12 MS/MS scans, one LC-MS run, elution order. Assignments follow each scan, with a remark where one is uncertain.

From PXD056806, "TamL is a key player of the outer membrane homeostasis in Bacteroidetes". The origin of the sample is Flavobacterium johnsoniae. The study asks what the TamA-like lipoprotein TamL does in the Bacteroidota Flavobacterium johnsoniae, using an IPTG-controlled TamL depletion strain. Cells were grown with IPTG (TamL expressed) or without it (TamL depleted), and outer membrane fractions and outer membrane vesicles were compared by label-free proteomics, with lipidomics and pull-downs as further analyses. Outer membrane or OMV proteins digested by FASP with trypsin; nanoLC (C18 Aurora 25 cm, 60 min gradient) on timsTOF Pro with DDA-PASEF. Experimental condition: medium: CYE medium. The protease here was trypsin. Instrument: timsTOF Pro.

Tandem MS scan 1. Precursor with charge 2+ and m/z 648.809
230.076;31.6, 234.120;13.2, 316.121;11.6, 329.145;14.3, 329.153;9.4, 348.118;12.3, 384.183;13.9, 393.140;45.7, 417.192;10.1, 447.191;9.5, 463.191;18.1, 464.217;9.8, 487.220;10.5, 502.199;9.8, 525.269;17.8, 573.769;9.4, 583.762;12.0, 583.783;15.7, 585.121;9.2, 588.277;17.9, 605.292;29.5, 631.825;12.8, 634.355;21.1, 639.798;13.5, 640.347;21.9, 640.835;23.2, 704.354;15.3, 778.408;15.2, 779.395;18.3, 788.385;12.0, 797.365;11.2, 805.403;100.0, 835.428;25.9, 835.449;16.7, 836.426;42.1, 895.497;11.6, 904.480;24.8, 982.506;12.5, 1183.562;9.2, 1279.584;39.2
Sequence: DNYVTVSNADAK
Confidence: fairly confident, 90%
Runners-up: none
Elemental formula: C54H85N15O22
Specificity: one end was not made by the enzyme
Stretches of unproven order: D1-N2, S7-K12
Explained peaks:
- y6, 605.292
- y7, 704.354
- y8, 805.403
- y9, 904.480
- b2, 230.076
- b3, 393.140
- y8-NH3, 788.385
- y10-H2O++, 525.269
- p-H2O++, 639.798

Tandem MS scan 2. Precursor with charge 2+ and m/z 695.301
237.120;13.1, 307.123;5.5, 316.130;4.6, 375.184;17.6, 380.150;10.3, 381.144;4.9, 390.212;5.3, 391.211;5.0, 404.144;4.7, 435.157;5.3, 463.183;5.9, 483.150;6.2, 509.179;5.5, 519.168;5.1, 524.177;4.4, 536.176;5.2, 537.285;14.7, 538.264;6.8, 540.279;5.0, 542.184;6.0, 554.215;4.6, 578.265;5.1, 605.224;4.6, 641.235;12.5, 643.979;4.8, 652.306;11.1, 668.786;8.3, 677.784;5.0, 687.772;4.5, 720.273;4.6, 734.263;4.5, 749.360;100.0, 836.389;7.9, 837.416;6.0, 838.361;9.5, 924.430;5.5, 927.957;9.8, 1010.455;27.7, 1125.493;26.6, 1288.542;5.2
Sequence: TYDSSSPN[Deamidated]FTNR
Confidence: fairly confident, 90%
Runners-up: TYDSSSPNFTN[Deamidated]R, doubtful, 5%
Elemental formula: C58H84N16O24
Protein: Vitellogenin II (SAMN05444388_102518, A0A1M5JG88)
Taxon: Flavobacterium johnsoniae
Stretches of unproven order: T10-R12
Explained peaks, assuming the first:
- y3, 390.212
- y4, 537.285
- y5, 652.306
- y6, 749.360
- y6++, 375.184
- y7, 836.389
- y9, 1010.455
- y10, 1125.493
- y11, 1288.542
- b3, 380.150
- b5, 554.215
- b6, 641.235
- b7-H2O, 720.273
- a2, 237.120

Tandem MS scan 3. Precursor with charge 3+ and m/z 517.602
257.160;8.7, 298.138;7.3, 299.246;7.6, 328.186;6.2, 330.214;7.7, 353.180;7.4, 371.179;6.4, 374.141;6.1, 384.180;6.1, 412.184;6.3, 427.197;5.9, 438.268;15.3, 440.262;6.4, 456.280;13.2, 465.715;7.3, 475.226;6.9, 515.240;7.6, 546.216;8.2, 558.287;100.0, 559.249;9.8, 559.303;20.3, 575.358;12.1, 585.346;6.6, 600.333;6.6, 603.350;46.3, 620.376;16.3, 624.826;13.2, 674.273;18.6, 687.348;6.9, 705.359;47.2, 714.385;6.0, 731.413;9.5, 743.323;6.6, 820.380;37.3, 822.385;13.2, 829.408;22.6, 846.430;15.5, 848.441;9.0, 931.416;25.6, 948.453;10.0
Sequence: KVVEFQDFAT[Dehydrated]EQK
Confidence: doubtful, 25%
Runners-up: KVVEFQDFATE[Dehydrated]QK, doubtful, 15%
Explained peaks, assuming the first:
- y5, 558.287
- y6, 705.359
- y6++, 353.180
- y7, 820.380
- y8, 948.453
- b4, 456.280
- b5, 603.350
- b6, 731.413
- b7, 846.430
- y2-H2O, 257.160
- y6-H2O, 687.348
- y8-NH3, 931.416
- y8-H2O++, 465.715
- b4-H2O, 438.268
- b5-H2O, 585.346
- b6-NH3, 714.385
- b7-NH3, 829.408
- a3, 299.246
- a5, 575.358
- internal VVE, 328.186
- internal AT[Dehydrated]EQ, 412.184

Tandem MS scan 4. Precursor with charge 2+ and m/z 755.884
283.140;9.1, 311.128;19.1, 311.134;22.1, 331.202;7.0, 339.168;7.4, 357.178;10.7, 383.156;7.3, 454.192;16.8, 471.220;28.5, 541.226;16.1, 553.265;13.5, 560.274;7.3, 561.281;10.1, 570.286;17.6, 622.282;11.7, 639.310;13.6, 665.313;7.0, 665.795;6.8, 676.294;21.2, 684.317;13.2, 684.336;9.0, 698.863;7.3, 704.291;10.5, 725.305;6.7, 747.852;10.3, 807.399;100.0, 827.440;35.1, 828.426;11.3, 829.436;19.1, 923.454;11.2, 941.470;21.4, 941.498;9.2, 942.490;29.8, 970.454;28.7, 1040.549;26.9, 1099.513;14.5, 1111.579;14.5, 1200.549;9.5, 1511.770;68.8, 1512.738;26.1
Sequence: NN[Deamidated]GLAVNPAVNDVGR
Confidence: fairly confident, 90%
Runners-up: none
Elemental formula: C62H103N21O23
Protein: Cytochrome c peroxidase (SAMN05444388_102589, A0A1M6WM85)
Taxon: Flavobacterium johnsoniae
Stretches of unproven order: N2-L4, P8-V10, N11-R15
Explained peaks:
- y5, 560.274
- y8, 827.440
- y9, 941.470
- y10, 1040.549
- y11, 1111.579
- y14++, 698.863
- b5, 471.220
- b6, 570.286
- b7, 684.336
- y7-NH3++, 357.178
- y9-H2O, 923.454
- b4-NH3, 383.156
- b5-NH3, 454.192
- b6-NH3, 553.265
- internal NPA, 283.140

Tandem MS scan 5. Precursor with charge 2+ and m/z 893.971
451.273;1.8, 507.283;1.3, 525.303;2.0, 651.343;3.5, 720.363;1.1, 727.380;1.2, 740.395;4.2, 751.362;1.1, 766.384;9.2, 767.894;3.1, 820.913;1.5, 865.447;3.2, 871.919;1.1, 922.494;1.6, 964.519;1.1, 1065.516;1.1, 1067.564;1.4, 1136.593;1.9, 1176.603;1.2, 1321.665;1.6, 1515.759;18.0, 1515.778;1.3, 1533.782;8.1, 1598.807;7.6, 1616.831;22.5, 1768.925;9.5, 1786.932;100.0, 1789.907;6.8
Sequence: IGTPVGSQT[Dehydrated]VVDANGYVK
Confidence: doubtful, 30%
Runners-up: IGTPVGS[Dehydrated]QTVVDANGYVK, doubtful, 5%; IGT[Dehydrated]PVGSQTVVDANGYVK, doubtful, 5%
Explained peaks, assuming the first:
- y6, 651.343
- y7, 766.384
- y8, 865.447
- y9, 964.519
- y15, 1515.778
- y16, 1616.831
- b6, 525.303
- b8, 740.395
- b10, 922.494
- b12, 1136.593
- b14, 1321.665
- y16-H2O, 1598.807
- b6-H2O, 507.283
- p, 1786.932

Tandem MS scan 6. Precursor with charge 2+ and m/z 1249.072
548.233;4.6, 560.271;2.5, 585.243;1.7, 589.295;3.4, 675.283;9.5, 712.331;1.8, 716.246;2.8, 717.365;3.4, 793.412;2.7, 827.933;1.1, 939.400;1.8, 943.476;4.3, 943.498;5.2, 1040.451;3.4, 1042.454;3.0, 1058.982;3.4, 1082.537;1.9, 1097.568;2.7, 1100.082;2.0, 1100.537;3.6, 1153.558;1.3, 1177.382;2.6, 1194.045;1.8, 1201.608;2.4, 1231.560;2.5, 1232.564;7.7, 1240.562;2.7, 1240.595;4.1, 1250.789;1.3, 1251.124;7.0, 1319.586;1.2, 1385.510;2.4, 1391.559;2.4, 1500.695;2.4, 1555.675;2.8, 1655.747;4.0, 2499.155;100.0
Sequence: LNGTTNEIVGTDEITYTN[Deamidated]NSPDK
Confidence: leaning, 75%
Runners-up: LNGTTNEIVGTDEITYTNN[Deamidated]SPDK, doubtful, 10%
Explained peaks, assuming the first:
- y5, 560.271
- y6, 675.283
- y8, 939.400
- y9, 1040.451
- y10, 1153.558
- y14, 1555.675
- b11, 1100.537
- b7-H2O, 712.331
- b11-H2O, 1082.537
- p-NH3++, 1240.562

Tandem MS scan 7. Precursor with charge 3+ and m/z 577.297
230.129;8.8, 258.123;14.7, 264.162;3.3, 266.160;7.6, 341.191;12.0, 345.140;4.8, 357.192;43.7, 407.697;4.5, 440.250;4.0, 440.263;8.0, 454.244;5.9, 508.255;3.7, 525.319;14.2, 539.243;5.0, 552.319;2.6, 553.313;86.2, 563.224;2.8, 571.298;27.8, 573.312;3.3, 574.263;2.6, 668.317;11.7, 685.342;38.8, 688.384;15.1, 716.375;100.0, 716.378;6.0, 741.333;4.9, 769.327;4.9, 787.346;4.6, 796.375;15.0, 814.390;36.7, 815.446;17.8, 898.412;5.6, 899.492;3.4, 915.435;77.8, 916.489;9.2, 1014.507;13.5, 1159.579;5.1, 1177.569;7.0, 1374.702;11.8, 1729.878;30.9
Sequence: unknown

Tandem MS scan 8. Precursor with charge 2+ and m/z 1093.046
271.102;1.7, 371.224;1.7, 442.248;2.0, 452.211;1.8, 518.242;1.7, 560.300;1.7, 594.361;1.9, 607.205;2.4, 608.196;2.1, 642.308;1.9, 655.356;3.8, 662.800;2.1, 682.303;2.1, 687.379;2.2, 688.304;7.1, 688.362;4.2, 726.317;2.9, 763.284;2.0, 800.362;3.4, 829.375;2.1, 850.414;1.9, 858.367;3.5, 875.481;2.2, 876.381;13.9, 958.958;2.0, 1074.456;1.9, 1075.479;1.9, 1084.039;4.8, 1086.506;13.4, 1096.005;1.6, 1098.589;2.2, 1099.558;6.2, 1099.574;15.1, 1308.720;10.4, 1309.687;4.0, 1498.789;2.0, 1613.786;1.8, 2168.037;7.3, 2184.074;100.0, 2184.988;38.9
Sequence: not identified

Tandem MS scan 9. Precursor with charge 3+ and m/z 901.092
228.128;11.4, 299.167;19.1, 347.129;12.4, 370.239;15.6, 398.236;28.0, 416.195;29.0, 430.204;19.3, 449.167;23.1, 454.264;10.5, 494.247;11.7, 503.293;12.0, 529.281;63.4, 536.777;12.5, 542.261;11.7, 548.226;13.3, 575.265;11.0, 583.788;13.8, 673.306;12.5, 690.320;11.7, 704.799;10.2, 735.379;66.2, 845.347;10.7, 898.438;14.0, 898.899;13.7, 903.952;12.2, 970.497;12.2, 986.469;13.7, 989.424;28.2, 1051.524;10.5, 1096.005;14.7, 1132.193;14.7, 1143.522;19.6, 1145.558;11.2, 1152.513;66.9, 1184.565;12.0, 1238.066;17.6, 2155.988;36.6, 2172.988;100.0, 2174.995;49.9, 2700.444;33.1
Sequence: INAVMPDGTAVTTMDAQSYYT[Dehydrated]TVGGR
Confidence: doubtful, 20%
Runners-up: INAVMPDGTAVTTMDAQSYYTT[Dehydrated]VGGR, doubtful, 20%
Explained peaks, assuming the first:
- y7, 735.379
- y8, 898.438
- y11, 1184.565
- y21, 2172.988
- y22++, 1152.513
- b3, 299.167
- b4, 398.236
- b5, 529.281
- y11-H2O++, 583.788
- y21-NH3, 2155.988
- y22-H2O++, 1143.522
- b11-H2O, 1051.524
- internal NAVM, 416.195
- internal TTMD, 449.167

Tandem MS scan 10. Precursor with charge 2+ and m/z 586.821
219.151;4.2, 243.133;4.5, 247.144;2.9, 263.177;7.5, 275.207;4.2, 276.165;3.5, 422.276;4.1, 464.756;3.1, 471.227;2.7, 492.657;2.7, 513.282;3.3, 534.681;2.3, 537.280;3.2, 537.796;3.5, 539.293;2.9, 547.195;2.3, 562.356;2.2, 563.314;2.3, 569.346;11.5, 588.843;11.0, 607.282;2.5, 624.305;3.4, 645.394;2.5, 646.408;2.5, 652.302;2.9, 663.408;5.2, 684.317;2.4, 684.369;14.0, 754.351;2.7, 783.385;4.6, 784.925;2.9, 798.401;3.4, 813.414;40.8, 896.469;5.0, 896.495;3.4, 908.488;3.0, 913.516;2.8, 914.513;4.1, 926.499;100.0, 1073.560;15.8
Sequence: VFLEDFFKK
Confidence: confident, 99%
Runners-up: none
Elemental formula: C59H85N11O14
Specificity: one end was not made by the enzyme
Stretches of unproven order: none
Explained peaks:
- y2, 275.207
- y3, 422.276
- y4, 569.346
- y5, 684.369
- y6, 813.414
- y7, 926.499
- y8, 1073.560
- y8++, 537.280
- b2, 247.144
- y7-H2O, 908.488
- a2, 219.151
- internal LE, 243.133

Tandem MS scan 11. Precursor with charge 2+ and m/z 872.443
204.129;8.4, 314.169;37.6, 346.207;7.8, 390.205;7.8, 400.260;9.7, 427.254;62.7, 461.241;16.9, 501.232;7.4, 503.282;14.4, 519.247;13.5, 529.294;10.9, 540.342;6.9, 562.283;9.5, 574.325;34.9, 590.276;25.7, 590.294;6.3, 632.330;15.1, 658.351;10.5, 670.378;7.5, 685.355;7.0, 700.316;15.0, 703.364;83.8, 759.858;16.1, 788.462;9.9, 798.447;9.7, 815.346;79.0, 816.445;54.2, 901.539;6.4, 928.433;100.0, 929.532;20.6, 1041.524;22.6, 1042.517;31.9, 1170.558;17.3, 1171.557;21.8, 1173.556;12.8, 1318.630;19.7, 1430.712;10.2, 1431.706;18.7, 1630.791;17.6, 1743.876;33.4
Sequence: ALELFELIDE[Dehydrated]NEAAGK
Confidence: tentative, 40%
Runners-up: ALELFELIDENE[Dehydrated]AAGK, tentative, 40%; ALELFELID[Dehydrated]ENEAAGK, doubtful, 5%
Protein: Ferritin (SAMN05444388_109126, A0A1M5S586)
Taxon: Flavobacterium johnsoniae
Explained peaks, assuming the first:
- y4, 346.207
- y7, 700.316
- y8, 815.346
- y9, 928.433
- y10, 1041.524
- y11, 1170.558
- y13, 1430.712
- b3, 314.169
- b4, 427.254
- b5, 574.325
- b6, 703.364
- b7, 816.445
- b8, 929.532
- b6-H2O, 685.355
- a8, 901.539
- p, 1743.876
- internal LELF, 503.282
- y11 13C, 1171.557

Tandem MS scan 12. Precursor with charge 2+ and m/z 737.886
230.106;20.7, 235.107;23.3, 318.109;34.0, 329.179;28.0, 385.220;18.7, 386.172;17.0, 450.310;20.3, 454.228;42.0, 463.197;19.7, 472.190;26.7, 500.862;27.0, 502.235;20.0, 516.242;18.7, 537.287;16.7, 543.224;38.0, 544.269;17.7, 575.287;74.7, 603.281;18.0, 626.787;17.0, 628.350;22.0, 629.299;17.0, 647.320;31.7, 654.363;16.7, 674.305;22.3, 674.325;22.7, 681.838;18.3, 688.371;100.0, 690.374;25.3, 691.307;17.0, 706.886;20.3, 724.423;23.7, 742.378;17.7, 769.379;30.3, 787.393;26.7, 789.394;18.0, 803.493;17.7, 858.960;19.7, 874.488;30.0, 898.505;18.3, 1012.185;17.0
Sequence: AATIDMAIIPMLAGS
Confidence: fairly confident, 90%
Runners-up: none
Elemental formula: C64H111N15O20S2
Protein: Elongation factor G (fusA, A0A1M5L9A9)
Taxon: Flavobacterium johnsoniae
Specificity: one end was not made by the enzyme
Stretches of unproven order: A1-M6, P10-S15
Explained peaks:
- y6, 575.287
- y7, 688.371
- b6, 603.281
- b7, 674.325
- y4-H2O, 329.179
- b5-H2O, 454.228